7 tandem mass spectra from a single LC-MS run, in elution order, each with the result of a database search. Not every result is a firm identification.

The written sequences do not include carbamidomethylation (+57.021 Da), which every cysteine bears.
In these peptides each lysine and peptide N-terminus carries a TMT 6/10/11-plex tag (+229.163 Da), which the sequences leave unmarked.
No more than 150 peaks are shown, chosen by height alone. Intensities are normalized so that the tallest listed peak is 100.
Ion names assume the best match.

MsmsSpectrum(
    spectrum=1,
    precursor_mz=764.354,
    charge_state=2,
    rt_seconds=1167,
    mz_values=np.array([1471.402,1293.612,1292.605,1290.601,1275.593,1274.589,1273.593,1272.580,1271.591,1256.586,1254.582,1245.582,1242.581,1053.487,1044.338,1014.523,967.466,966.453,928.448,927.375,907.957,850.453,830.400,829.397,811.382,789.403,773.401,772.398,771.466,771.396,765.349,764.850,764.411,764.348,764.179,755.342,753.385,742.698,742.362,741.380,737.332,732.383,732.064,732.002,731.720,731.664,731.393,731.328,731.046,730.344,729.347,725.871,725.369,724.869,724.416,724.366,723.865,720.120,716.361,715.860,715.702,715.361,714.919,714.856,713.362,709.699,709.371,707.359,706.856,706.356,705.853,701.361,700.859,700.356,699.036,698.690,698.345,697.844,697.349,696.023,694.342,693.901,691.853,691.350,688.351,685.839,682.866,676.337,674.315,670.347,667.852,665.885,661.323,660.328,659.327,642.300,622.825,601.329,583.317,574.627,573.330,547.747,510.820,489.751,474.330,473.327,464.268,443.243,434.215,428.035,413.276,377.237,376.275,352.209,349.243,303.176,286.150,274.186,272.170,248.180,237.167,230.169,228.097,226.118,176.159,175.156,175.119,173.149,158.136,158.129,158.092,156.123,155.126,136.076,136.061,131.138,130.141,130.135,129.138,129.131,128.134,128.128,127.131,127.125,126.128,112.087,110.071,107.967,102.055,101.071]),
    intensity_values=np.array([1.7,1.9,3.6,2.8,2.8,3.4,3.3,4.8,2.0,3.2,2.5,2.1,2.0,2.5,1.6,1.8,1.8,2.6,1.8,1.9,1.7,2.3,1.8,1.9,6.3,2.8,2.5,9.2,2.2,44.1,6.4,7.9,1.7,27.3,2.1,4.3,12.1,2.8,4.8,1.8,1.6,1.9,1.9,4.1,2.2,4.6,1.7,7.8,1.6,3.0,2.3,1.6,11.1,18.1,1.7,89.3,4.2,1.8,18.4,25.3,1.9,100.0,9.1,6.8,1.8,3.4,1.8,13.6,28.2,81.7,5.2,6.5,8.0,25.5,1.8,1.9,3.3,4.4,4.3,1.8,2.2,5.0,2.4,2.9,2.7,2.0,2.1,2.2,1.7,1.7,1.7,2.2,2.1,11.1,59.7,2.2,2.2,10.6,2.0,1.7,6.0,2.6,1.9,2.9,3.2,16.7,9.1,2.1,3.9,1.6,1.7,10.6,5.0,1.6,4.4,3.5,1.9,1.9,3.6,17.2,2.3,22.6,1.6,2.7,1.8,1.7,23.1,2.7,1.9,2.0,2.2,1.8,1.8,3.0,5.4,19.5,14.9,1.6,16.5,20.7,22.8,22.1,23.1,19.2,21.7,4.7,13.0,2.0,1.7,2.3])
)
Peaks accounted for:
175.119,y1
303.176,y2
434.215,y3
659.327,y5
927.375,y7
377.237,b1
464.268,b2
601.329,b3
688.351,b4
547.747,b7++
158.092,y1-NH3
286.150,y2-NH3
642.300,y5-NH3
742.362,y6-H3PO4
829.397,y7-H3PO4
966.453,y8-H3PO4
1053.487,y9-H3PO4
583.317,b3-H2O
670.347,b4-H2O
771.396,b5-H3PO4
349.243,a1
573.330,a3
715.361,prec-H3PO4++
755.342,prec-H2O++
764.348,prec++
226.118,int(PQ)
101.071,Q immonium
110.071,H immonium
112.087,R-NH3 immonium
230.169,tag ion
126.128,tag reporter
127.125,tag reporter
127.131,tag reporter
128.128,tag reporter
128.134,tag reporter
129.131,tag reporter
129.138,tag reporter
130.135,tag reporter
130.141,tag reporter
131.138,tag reporter
660.328,y5 M+1
715.860,prec-H3PO4++ M+1
716.361,prec-H3PO4++ M+2
764.850,prec++ M+1
765.349,prec++ M+2
772.398,b5-H3PO4 M+1
773.401,b5-H3PO4 M+2
830.400,y7-H3PO4 M+1
Candidate peptides:
- FSHST[Phospho]PQMQR	0.99

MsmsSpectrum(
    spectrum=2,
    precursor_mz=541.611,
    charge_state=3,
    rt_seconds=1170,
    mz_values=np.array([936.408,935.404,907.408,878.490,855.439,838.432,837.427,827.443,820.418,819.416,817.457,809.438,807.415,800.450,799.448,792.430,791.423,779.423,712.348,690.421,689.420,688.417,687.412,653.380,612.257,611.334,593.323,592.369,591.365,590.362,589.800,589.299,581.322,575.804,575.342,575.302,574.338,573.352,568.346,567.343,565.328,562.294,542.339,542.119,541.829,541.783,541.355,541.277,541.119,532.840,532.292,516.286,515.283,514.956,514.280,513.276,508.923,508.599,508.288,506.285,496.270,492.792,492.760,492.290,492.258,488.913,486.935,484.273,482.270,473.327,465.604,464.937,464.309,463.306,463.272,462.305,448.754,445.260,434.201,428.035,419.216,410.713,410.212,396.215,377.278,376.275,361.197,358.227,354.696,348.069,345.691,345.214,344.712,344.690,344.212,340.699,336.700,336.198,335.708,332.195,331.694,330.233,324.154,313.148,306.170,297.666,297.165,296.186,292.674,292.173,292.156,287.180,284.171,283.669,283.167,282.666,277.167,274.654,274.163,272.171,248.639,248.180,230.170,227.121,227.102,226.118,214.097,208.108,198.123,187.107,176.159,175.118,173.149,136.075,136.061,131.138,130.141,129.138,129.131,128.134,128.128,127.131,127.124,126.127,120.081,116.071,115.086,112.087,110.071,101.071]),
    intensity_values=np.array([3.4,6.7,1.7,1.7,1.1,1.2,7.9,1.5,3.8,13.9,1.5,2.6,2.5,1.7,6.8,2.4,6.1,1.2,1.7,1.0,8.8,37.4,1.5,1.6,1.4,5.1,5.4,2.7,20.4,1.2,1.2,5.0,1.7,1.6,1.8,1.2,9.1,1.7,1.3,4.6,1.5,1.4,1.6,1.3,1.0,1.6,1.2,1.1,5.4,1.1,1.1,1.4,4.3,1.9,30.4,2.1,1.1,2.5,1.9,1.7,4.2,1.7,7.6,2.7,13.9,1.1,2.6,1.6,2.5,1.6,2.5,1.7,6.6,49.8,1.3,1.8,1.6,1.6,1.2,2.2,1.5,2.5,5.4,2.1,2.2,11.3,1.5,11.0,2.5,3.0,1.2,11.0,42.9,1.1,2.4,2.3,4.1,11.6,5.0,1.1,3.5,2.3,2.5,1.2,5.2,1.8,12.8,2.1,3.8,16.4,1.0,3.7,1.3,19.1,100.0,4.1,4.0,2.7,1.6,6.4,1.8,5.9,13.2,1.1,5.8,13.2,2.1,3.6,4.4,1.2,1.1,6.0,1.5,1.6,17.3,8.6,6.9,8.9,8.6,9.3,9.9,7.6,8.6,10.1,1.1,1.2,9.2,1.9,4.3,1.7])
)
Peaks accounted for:
376.275,y1
463.306,y2
591.365,y3
296.186,y3++
688.417,y4
344.712,y4++
817.457,y5
506.285,y7++
358.227,b1
445.260,b2
612.257,b3
935.404,b6
573.352,y3-H2O
574.338,y3-NH3
287.180,y3-H2O++
335.708,y4-H2O++
336.198,y4-NH3++
799.448,y5-H2O
448.754,y6-H2O++
514.280,b3-H3PO4
611.334,b4-H3PO4
837.427,b6-H3PO4
330.233,a1
907.408,a6
198.123,int(PQ-CO)
226.118,int(PQ)
227.102,int(PE)
313.148,int(PQS)
324.154,int(PPE)
101.071,Q immonium
230.170,tag ion
126.127,tag reporter
127.124,tag reporter
127.131,tag reporter
128.128,tag reporter
128.134,tag reporter
129.131,tag reporter
129.138,tag reporter
130.141,tag reporter
131.138,tag reporter
227.121,int(PQ) M+1
336.700,y4-NH3++ M+1
345.214,y4++ M+1
377.278,y1 M+1
464.309,y2 M+1
515.283,b3-H3PO4 M+1
516.286,b3-H3PO4 M+2
575.342,y3-NH3 M+1
592.369,y3 M+1
689.420,y4 M+1
690.421,y4 M+2
800.450,y5-H2O M+1
838.432,b6-H3PO4 M+1
936.408,b6 M+1
Candidate peptides:
- QSS[Phospho]PPEPQSK	0.98

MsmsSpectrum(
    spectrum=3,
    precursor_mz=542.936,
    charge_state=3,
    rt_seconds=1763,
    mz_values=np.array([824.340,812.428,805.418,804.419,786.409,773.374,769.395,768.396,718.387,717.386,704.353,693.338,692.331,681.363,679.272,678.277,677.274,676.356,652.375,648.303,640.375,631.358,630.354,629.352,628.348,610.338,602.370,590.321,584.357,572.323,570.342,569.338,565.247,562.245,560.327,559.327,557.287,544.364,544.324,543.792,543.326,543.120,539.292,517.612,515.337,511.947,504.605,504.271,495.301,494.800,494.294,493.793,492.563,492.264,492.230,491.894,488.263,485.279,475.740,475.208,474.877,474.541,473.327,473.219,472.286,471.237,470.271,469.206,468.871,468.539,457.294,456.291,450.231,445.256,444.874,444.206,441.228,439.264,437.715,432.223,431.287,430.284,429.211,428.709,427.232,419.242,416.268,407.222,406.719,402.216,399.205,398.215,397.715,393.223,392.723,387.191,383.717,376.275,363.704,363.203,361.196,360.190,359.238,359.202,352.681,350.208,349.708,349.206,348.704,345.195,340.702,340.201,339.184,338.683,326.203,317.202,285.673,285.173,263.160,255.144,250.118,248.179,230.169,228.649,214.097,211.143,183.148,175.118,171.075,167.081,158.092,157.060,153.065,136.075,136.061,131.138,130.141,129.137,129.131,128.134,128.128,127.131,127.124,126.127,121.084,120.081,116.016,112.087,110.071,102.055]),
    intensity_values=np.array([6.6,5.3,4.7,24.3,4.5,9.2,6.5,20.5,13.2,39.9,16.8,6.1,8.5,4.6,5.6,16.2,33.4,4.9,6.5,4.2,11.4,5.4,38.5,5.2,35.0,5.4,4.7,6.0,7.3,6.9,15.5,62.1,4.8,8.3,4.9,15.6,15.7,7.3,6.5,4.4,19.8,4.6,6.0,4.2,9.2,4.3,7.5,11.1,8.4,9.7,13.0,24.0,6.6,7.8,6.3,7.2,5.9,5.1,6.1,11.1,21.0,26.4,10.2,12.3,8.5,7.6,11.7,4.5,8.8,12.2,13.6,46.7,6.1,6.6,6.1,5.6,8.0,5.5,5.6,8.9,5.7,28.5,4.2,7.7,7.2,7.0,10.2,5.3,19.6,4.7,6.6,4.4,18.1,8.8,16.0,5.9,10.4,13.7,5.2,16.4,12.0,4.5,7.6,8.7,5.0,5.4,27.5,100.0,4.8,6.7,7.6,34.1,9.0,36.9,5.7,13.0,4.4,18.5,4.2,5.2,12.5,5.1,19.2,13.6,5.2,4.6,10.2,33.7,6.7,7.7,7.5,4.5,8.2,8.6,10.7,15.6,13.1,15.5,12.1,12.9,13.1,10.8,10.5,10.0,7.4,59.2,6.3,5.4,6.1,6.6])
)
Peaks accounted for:
175.118,y1
359.238,y3
456.291,y4
228.649,y4++
630.354,y6
717.386,y7
804.419,y8
317.202,b1
430.284,b2
559.327,b3
158.092,y1-NH3
439.264,y4-NH3
263.160,y5-H2O++
786.409,y8-H2O
628.348,b4-H3PO4
812.428,b6-H3PO4
102.055,E immonium
112.087,R-NH3 immonium
230.169,tag ion
126.127,tag reporter
127.124,tag reporter
127.131,tag reporter
128.128,tag reporter
128.134,tag reporter
129.131,tag reporter
129.137,tag reporter
130.141,tag reporter
131.138,tag reporter
431.287,b2 M+1
457.294,y4 M+1
560.327,b3 M+1
629.352,b4-H3PO4 M+1
631.358,y6 M+1
718.387,y7 M+1
805.418,y8 M+1
Candidate peptides:
- SLES[Phospho]PSSSSPLAR	0.99

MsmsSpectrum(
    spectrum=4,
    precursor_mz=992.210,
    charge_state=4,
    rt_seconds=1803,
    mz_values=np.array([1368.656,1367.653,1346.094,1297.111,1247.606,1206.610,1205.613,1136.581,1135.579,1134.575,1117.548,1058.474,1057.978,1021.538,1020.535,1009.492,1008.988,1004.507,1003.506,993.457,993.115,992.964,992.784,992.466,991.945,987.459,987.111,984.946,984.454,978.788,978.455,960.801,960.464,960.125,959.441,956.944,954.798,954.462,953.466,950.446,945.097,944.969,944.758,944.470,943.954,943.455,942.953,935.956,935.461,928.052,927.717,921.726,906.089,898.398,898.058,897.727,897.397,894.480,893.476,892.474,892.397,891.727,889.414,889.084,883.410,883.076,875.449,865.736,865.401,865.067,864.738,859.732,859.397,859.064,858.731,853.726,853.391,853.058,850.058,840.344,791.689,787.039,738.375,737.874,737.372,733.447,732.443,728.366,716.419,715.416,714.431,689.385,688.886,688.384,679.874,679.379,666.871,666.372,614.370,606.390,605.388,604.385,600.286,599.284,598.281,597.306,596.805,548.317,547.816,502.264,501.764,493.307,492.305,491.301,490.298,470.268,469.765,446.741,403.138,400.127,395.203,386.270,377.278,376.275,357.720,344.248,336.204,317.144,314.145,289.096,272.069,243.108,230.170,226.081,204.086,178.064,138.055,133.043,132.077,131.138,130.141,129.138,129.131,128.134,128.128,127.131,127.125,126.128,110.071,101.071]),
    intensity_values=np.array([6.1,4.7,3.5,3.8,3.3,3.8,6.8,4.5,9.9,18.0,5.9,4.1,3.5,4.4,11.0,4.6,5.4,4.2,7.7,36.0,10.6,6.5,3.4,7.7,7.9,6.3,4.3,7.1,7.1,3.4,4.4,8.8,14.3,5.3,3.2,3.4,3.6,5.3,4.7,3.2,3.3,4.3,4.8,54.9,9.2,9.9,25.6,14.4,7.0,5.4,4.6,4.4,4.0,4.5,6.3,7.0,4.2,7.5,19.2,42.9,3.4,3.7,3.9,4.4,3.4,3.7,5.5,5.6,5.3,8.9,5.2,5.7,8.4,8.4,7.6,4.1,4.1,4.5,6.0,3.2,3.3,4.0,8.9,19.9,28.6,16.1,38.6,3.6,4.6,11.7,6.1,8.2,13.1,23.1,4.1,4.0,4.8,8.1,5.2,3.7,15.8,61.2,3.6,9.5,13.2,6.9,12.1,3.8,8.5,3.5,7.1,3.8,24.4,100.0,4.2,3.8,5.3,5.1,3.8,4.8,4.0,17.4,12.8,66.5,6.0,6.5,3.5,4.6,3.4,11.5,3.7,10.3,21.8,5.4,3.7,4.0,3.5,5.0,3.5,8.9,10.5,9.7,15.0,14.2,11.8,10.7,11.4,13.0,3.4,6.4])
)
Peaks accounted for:
376.275,y1
491.301,y2
604.385,y3
732.443,y4
892.474,y5
446.741,y5++
1020.535,y6
1134.575,y7
1205.613,y8
386.270,b1
336.204,b4++
596.805,b8++
956.944,b14++
1057.978,b16++
791.689,b19+++
897.397,b22+++
944.758,b24+++
714.431,y4-H2O
715.416,y4-NH3
357.720,y4-H2O++
875.449,y5-NH3
1003.506,y6-NH3
501.764,y6-H2O++
1117.548,y7-NH3
469.765,b7-H3PO4++
547.816,b8-H3PO4++
737.372,b11-H3PO4++
1008.988,b16-H3PO4++
243.108,int(NQ)
289.096,int(QC)
314.145,int(ANQ)
317.144,int(NTT)
403.138,int(NQC)
101.071,Q immonium
133.043,C(cam) immonium
230.170,tag ion
126.128,tag reporter
127.125,tag reporter
127.131,tag reporter
128.128,tag reporter
128.134,tag reporter
129.131,tag reporter
129.138,tag reporter
130.141,tag reporter
131.138,tag reporter
377.278,y1 M+1
470.268,b7-H3PO4++ M+1
492.305,y2 M+1
493.307,y2 M+2
502.264,y6-H2O++ M+1
548.317,b8-H3PO4++ M+1
597.306,b8++ M+1
605.388,y3 M+1
606.390,y3 M+2
716.419,y4-NH3 M+1
733.447,y4 M+1
737.874,b11-H3PO4++ M+1
738.375,b11-H3PO4++ M+2
893.476,y5 M+1
894.480,y5 M+2
897.727,b22+++ M+1
898.058,b22+++ M+2
898.398,b22+++ M+3
945.097,b24+++ M+1
1004.507,y6-NH3 M+1
1009.492,b16-H3PO4++ M+1
1021.538,y6 M+1
1058.474,b16++ M+1
1135.579,y7 M+1
1136.581,y7 M+2
1206.610,y8 M+1
Candidate peptides:
- RPSTPTS[Phospho]RPTT[Phospho]PMLSDSGNTTDAANQCQIDK	0.30
- RPST[Phospho]PTSRPTT[Phospho]PMLSDSGNTTDAANQCQIDK	0.25
- RPS[Phospho]TPTSRPTT[Phospho]PMLSDSGNTTDAANQCQIDK	0.15
- RPSTPT[Phospho]SRPTT[Phospho]PMLSDSGNTTDAANQCQIDK	0.15
The site of the modification is ambiguous.

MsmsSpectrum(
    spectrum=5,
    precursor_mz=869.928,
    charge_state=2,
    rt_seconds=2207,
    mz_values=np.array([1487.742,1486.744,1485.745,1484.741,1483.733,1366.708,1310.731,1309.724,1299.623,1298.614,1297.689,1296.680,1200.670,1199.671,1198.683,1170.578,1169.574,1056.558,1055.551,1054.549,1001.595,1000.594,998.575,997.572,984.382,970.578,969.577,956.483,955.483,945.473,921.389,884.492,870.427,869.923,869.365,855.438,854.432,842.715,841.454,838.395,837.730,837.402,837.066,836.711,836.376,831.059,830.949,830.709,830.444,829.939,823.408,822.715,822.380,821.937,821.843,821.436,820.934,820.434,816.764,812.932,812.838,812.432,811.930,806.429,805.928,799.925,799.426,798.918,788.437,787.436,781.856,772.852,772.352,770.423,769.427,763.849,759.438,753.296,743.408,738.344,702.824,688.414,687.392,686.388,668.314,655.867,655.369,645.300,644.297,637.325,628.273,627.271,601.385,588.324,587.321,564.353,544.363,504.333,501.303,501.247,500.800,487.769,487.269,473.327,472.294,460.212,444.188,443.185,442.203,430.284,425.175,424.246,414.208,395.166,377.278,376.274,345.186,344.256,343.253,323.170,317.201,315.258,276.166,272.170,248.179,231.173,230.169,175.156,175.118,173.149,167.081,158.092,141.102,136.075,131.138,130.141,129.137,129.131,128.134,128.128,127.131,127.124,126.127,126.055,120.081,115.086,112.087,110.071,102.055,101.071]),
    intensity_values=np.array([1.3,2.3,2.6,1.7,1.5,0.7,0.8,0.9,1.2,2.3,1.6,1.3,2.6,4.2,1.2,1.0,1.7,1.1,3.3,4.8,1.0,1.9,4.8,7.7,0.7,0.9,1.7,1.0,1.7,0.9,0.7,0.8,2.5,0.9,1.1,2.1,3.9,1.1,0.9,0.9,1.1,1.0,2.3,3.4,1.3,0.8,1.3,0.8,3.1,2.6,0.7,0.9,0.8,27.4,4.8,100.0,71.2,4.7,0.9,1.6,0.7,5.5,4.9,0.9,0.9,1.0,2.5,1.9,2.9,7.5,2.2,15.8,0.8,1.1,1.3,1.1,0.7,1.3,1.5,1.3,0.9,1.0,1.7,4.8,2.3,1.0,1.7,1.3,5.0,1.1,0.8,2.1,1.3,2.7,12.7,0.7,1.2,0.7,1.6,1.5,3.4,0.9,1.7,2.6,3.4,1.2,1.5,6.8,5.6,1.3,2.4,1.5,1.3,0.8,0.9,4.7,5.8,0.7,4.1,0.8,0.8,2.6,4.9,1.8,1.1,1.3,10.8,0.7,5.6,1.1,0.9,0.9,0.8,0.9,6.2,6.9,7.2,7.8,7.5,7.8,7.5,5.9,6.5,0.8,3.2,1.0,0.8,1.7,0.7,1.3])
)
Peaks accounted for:
175.118,y1
276.166,y2
343.253,b1
472.294,b2
587.321,b3
686.388,b4
787.436,b5
884.492,b6
997.572,b7
1296.680,b10
158.092,y1-NH3
345.186,y3-H3PO4
460.212,y4-H3PO4
644.297,y6-H3PO4
854.432,y8-H3PO4
955.483,y9-H3PO4
1054.549,y10-H3PO4
1169.574,y11-H3PO4
1298.614,y12-H3PO4
769.427,b5-H2O
315.258,a1
759.438,a5
969.577,a7
820.934,prec-H3PO4++
869.923,prec++
102.055,E immonium
112.087,R-NH3 immonium
230.169,tag ion
126.127,tag reporter
127.124,tag reporter
127.131,tag reporter
128.128,tag reporter
128.134,tag reporter
129.131,tag reporter
129.137,tag reporter
130.141,tag reporter
131.138,tag reporter
231.173,tag ion M+1
344.256,b1 M+1
588.324,b3 M+1
645.300,y6-H3PO4 M+1
687.392,b4 M+1
770.423,b5-H2O M+1
788.437,b5 M+1
821.436,prec-H3PO4++ M+1
821.937,prec-H3PO4++ M+2
855.438,y8-H3PO4 M+1
956.483,y9-H3PO4 M+1
970.578,a7 M+1
998.575,b7 M+1
1055.551,y10-H3PO4 M+1
1056.558,y10-H3PO4 M+2
1170.578,y11-H3PO4 M+1
1297.689,b10 M+1
1299.623,y12-H3PO4 M+1
Candidate peptides:
- IEDVTPIPSDS[Phospho]TR	0.95

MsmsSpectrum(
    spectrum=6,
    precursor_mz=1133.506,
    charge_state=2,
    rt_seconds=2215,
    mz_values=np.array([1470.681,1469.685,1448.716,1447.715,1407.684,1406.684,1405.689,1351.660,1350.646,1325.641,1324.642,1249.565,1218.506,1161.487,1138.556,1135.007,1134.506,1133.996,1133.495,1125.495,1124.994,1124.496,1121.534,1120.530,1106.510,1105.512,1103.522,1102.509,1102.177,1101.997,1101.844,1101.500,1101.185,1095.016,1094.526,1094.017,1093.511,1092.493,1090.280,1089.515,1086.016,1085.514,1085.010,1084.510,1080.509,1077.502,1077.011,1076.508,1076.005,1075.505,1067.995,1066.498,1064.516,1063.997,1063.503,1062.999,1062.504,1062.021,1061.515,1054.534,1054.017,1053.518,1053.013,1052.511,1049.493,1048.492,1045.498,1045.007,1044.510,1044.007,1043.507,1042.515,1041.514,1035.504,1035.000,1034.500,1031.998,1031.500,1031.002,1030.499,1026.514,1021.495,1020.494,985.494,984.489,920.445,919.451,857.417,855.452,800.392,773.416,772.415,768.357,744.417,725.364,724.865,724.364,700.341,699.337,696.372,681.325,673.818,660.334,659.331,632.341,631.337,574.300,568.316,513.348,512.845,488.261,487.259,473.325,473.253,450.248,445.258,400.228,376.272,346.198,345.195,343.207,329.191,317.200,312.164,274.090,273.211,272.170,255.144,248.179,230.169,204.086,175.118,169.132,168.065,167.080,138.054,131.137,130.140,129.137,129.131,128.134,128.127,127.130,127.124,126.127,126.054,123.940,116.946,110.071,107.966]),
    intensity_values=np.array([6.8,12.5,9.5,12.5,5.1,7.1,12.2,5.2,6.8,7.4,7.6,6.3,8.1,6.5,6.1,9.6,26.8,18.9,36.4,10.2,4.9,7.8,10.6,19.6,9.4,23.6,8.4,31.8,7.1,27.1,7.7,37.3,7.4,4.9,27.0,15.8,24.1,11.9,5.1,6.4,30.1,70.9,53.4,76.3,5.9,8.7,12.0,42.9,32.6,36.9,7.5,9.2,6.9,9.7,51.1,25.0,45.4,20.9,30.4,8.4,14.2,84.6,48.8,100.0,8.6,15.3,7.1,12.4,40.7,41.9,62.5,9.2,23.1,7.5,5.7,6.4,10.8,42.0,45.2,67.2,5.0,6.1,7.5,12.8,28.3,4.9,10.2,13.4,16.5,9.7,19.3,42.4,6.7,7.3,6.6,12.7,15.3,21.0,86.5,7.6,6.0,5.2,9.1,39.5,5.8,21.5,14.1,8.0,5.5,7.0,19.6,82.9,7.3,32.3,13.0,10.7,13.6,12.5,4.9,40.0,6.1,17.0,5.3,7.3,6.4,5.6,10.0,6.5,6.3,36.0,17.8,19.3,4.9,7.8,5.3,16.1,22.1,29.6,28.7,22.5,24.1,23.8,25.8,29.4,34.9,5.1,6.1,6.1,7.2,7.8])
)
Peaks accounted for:
175.118,y1
272.170,y2
329.191,y3
400.228,y4
487.259,y5
699.337,y7
1161.487,y11
1218.506,y12
345.195,b1
473.253,b2
659.331,b3
772.415,b4
919.451,b5
1048.492,b6
1105.512,b7
255.144,y2-NH3
312.164,y3-NH3
681.325,y7-H2O
768.357,y8-H3PO4
1063.503,y11-H3PO4
1120.530,y12-H3PO4
1249.565,y13-H3PO4
855.452,b5-CH4SO
984.489,b6-CH4SO
1041.514,b7-CH4SO
1469.685,b11-H3PO4
317.200,a1
445.258,a2
631.337,a3
744.417,a4
1020.494,a6
1084.510,prec-H3PO4++
1101.500,prec-CH4SO++
1124.496,prec-H2O++
1133.495,prec++
230.169,tag ion
126.127,tag reporter
127.124,tag reporter
127.130,tag reporter
128.127,tag reporter
128.134,tag reporter
129.131,tag reporter
129.137,tag reporter
130.140,tag reporter
131.137,tag reporter
346.198,b1 M+1
488.261,y5 M+1
632.341,a3 M+1
660.334,b3 M+1
700.341,y7 M+1
773.416,b4 M+1
985.494,b6-CH4SO M+1
1021.495,a6 M+1
1042.515,b7-CH4SO M+1
1049.493,b6 M+1
1064.516,y11-H3PO4 M+1
1085.010,prec-H3PO4++ M+1
1085.514,prec-H3PO4++ M+2
1086.016,prec-H3PO4++ M+3
1101.997,prec-CH4SO++ M+1
1106.510,b7 M+1
1121.534,y12-H3PO4 M+1
1124.994,prec-H2O++ M+1
1125.495,prec-H2O++ M+2
1133.996,prec++ M+1
1134.506,prec++ M+2
1135.007,prec++ M+3
1470.681,b11-H3PO4 M+1
Candidate peptides:
- DQWLM[Oxidation]EGPPTS[Phospho]PDSAGPR	0.98

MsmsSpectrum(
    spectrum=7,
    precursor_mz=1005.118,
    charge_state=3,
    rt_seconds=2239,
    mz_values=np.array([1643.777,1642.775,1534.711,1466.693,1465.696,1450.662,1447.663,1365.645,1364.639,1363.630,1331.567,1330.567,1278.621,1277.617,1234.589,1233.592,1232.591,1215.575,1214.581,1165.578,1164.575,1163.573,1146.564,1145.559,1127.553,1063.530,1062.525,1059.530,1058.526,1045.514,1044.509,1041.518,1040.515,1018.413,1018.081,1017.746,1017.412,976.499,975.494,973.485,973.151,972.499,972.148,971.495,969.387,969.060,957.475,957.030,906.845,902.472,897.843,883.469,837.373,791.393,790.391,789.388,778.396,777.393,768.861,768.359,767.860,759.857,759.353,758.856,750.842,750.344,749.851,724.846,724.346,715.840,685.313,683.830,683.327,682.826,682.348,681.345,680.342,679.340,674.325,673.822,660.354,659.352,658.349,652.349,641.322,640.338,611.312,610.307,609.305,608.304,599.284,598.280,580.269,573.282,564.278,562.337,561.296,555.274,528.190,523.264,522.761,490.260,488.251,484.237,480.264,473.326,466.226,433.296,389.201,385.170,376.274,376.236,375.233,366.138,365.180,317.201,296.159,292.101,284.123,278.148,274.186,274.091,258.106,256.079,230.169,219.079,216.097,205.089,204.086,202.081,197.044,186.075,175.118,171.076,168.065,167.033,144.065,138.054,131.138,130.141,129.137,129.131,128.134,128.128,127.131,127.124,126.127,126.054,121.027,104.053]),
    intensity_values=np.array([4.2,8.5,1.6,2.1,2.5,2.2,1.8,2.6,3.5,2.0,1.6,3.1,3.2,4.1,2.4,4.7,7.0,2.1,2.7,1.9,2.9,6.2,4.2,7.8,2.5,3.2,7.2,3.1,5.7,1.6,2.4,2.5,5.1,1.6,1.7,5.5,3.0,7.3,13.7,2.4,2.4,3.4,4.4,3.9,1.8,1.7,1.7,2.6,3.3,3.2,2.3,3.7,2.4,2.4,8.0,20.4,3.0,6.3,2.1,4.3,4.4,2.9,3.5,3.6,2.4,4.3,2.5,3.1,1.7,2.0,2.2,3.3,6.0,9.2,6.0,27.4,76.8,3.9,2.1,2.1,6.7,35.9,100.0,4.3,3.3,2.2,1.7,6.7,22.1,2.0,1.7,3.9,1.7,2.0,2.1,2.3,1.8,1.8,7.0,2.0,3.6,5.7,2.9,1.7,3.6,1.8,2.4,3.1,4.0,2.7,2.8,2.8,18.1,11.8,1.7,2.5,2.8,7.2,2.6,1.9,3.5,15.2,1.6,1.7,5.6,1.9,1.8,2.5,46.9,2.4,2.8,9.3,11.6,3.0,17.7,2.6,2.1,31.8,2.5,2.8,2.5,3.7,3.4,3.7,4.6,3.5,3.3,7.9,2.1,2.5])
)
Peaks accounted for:
175.118,y1
274.186,y2
375.233,y3
490.260,y4
561.296,y5
658.349,y6
789.388,y7
902.472,y8
1330.567,y12
317.201,b1
480.264,b2
609.305,b3
680.342,b4
777.393,b5
975.494,b7
1062.525,b8
1163.573,b9
1277.617,b10
1364.639,b11
1465.696,b12
640.338,y6-H2O
641.322,y6-NH3
971.495,y9-H3PO4
1058.526,y10-H3PO4
573.282,y11-H3PO4++
1232.591,y12-H3PO4
1363.630,y13-H3PO4
1450.662,y14-H3PO4
957.475,b7-H2O
1044.509,b8-H2O
1145.559,b9-H2O
1534.711,b13-H2O
652.349,a4
202.081,int(NS)
216.097,int(TN)
219.079,int(SM)
278.148,int(PPT-H2O)
284.123,int(PAD)
296.159,int(PPT)
385.170,int(PADT)
484.237,int(PPTST)
598.280,int(PPTSTN)
104.053,M immonium
230.169,tag ion
126.127,tag reporter
127.124,tag reporter
127.131,tag reporter
128.128,tag reporter
128.134,tag reporter
129.131,tag reporter
129.137,tag reporter
130.141,tag reporter
131.138,tag reporter
376.236,y3 M+1
599.284,int(PPTSTN) M+1
610.307,b3 M+1
611.312,b3 M+2
659.352,y6 M+1
660.354,y6 M+2
681.345,b4 M+1
682.348,b4 M+2
778.396,b5 M+1
790.391,y7 M+1
791.393,y7 M+2
972.499,y9-H3PO4 M+1
976.499,b7 M+1
1045.514,b8-H2O M+1
1059.530,y10-H3PO4 M+1
1063.530,b8 M+1
1146.564,b9-H2O M+1
1164.575,b9 M+1
1165.578,b9 M+2
1233.592,y12-H3PO4 M+1
1234.589,y12-H3PO4 M+2
1278.621,b10 M+1
1331.567,y12 M+1
1365.645,b11 M+1
1466.693,b12 M+1
Candidate peptides:
- SYEAPPTSTNSTSMSSSS[Phospho]LMPADTVR	0.70
- SYEAPPTSTNSTSMSSS[Phospho]SLMPADTVR	0.25
The site of the modification is ambiguous.

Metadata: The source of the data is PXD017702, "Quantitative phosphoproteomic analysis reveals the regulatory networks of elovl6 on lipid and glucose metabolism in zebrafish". organism=Danio rerio. The proteins underwent trypsin digestion. The peptide ions were fragmented by HCD; the mass spectrometer was Q Exactive Plus.